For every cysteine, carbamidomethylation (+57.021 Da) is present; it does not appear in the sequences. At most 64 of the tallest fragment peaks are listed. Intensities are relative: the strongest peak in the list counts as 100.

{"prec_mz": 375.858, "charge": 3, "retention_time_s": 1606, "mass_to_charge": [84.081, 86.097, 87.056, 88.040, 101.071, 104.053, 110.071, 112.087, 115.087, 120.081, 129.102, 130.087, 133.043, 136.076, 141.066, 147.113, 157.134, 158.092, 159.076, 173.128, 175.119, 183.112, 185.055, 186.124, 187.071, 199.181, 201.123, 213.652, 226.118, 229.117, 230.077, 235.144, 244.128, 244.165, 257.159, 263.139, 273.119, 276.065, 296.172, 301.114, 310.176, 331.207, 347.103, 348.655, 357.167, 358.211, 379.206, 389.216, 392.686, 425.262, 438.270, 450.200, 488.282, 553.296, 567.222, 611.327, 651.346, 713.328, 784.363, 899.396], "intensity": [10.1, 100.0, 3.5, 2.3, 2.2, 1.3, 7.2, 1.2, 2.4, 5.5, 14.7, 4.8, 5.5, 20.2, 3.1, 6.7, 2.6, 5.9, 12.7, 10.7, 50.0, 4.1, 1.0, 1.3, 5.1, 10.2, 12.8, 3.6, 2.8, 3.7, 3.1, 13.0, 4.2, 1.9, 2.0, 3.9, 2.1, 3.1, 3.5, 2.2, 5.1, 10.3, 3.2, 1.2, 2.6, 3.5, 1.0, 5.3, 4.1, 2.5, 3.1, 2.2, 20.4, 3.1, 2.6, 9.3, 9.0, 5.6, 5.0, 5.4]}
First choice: LLDACDKYK
Certainty: 0.99
Modified residues: only the fixed ones | Molecular formula: C49H80N12O16S | Cleavages seen: 7 of 8 | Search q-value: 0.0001 | Source protein: Proline iminopeptidase (DPMN_057837, A0A9D4HFD0) | Position in protein: 335-343 | Observed mass: 1124.552 Da | Order not fixed by the main ion series: none
Peak annotations: 86.10 = imm. L/I; 136.08 = imm. Y; 129.10 = y1-H2O; 199.18 = a2; 84.08 = imm. K-NH3; 147.11 = y1; 713.33 = y5; 133.04 = imm. C(cam); 899.40 = y7; 310.18 = y2; 784.36 = y6; 130.09 = y1-NH3; 392.69 = y6++; 347.10 = internal DAC; 438.27 = y3; 553.30 = y4; 357.17 = y5++; 567.22 = internal CDKY; 88.04 = imm. D; 450.20 = y7++; 348.66 = y5-NH3++

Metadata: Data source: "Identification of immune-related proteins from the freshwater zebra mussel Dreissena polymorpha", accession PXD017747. Species sampled: Dreissena polymorpha. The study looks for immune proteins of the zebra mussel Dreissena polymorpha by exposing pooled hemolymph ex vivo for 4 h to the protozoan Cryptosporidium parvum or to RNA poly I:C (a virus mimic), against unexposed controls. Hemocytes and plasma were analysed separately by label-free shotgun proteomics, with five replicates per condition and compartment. Digestion enzyme: trypsin. Mass spectrometer: Q Exactive HF.